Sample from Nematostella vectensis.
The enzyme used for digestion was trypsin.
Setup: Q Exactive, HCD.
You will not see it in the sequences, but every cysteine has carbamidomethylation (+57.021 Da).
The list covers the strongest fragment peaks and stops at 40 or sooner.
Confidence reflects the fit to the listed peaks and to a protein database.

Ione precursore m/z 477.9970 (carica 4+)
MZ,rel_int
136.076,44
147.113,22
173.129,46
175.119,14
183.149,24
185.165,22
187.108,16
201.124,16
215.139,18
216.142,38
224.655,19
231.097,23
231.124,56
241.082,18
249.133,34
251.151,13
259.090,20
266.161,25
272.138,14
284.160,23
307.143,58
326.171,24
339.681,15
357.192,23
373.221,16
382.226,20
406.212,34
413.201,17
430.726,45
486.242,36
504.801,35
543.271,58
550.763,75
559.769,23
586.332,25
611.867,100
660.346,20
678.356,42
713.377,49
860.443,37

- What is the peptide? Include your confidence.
  KHPLDSIEEFGLHVCK 0.99

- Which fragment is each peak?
  y1 (147.113); internal SI-CO (173.129); internal SI (201.124); internal EE-CO (231.097); internal EE-H2O (241.082); b2-NH3 (249.133); internal LH (251.151); internal EE (259.090); b2 (266.161); y4²⁺ (272.138); y2 (307.143); internal PLD (326.171); b6²⁺ (339.681); y6²⁺ (357.192); y3 (406.212); internal PLDS (413.201); y7²⁺ (430.726); y8-H2O²⁺ (486.242); y4 (543.271); y9-H2O²⁺ (550.763); y9²⁺ (559.769); b6-H2O (660.346); b6 (678.356); y6 (713.377); y7 (860.443)

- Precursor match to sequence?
  That is an error of +1.3 ppm, since the calculated m/z is 477.9964.